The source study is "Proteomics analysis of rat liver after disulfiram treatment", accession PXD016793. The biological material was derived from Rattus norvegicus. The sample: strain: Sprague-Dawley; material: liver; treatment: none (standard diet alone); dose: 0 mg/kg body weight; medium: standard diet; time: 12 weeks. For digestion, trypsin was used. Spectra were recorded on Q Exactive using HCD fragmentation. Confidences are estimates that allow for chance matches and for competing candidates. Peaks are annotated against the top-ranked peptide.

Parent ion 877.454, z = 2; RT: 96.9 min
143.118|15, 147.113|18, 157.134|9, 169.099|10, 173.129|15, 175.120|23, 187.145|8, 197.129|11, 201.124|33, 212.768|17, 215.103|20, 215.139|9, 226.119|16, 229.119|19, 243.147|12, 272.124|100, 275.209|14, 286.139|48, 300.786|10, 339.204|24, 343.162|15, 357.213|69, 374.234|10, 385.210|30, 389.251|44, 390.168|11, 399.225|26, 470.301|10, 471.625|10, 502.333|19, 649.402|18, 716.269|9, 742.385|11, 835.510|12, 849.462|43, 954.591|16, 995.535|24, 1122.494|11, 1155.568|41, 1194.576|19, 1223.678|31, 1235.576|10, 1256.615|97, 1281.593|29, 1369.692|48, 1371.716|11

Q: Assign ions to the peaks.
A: 147.113 (y1 +K), 275.209 (y2 +K), 389.251 (y3 +N), 502.333 (y4 +I), 649.402 (y5 +F), 835.510 (y7 +SV), 995.535 (y8 +C[+57.0215]), 1155.568 (y9 +C[+57.0215]), 1256.615 (y10 +T), 1369.692 (y11 +L), 215.103 (b2 +VD), 272.124 (b3 +G), 385.210 (b4 +L), 357.213 (a4), 187.145 (internal LT-CO), 197.129 (internal LT-H2O), 215.139 (internal LT), 243.147 (internal NK), 286.139 (internal DGL), 399.225 (internal DGLL)

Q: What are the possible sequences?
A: VDGLLTC[+57.0215]C[+57.0215]SVFINKK (confident)